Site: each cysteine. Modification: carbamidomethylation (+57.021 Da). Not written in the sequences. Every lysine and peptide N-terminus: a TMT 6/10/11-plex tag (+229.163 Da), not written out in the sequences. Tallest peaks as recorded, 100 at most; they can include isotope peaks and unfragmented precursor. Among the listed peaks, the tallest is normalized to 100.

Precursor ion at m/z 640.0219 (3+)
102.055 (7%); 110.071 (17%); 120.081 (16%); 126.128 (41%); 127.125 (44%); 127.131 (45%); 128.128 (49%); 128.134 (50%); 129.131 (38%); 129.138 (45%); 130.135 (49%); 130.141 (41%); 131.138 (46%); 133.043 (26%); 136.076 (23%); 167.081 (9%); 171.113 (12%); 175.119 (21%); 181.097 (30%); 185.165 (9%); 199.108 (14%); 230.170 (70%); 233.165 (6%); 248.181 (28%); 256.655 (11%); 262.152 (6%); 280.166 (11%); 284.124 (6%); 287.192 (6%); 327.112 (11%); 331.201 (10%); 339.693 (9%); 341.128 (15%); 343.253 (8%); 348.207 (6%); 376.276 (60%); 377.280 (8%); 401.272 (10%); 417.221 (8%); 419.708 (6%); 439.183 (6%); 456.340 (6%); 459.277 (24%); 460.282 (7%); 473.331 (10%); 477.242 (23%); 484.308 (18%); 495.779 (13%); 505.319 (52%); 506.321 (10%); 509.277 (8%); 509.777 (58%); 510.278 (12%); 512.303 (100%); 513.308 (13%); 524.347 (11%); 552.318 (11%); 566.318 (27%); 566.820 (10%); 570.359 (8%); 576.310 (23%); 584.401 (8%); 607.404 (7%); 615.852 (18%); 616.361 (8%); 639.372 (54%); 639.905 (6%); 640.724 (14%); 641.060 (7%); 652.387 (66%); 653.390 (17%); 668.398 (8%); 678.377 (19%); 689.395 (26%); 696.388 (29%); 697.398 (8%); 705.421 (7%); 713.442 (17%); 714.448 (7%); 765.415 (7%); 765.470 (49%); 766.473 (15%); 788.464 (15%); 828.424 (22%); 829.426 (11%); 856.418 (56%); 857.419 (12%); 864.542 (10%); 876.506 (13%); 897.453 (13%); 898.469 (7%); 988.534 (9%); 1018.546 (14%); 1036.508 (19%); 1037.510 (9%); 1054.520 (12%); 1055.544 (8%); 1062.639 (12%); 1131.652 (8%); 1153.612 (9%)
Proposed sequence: GPQPSCPTVLFEK
Confidence: 99%
Lower-ranked matches: -
Chemical formula: C81[13C]8H142N18[15N]2O24S
Mass error: +0.2 ppm
Intensity explained: 59%
Bond coverage: 9 of 12
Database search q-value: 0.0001
Taxon: Rattus norvegicus
Residues the ladder does not order: P2-Q3, P4-S5, P7-T8
Peak annotations:
| m/z | ion |
|---|---|
| 512.303 | b3 |
| 230.170 | whole tag |
| 652.387 | y3 |
| 376.276 | y1 |
| 856.418 | b6 |
| 505.319 | y2 |
| 128.134 | reporter ion |
| 130.135 | reporter ion |
| 765.470 | y4 |
| 128.128 | reporter ion |
| 131.138 | reporter ion |
| 129.138 | reporter ion |
| 127.131 | reporter ion |
| 127.125 | reporter ion |
| 126.128 | reporter ion |
| 130.141 | reporter ion |
| 129.131 | reporter ion |
| 696.388 | b5 |
| 133.043 | immonium C(cam) |
| 828.424 | a6 |
| 678.377 | b5-18 |
| 1036.508 | b8-18 |
| 484.308 | a3 |
| 653.390 | y3 13C |
| 120.081 | immonium F |
| 766.473 | y4 13C |
| 513.308 | b3 13C |
| 1054.520 | b8 |
| 857.419 | b6 13C |
| 1062.639 | y7 |
| 829.426 | a6 13C |
| 864.542 | y5 |
| 506.321 | y2 13C |
| 1037.510 | b8-18 13C |
| 377.280 | y1 13C |
| 102.055 | immonium E |
| 287.192 | b1 |

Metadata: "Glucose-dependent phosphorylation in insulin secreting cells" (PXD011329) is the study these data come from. Source species: Rattus norvegicus. Conditions of this sample: strain: INS-1E; material: cell lysate; medium: Krebs-Ringer bicarbonate HEPES buffer; multiplexed conditions: high glucose 16.7 mM and low glucose 2.5 mM at 5, 30 and 60 min. Cleavage enzyme: trypsin. Instrument = LTQ Orbitrap Elite.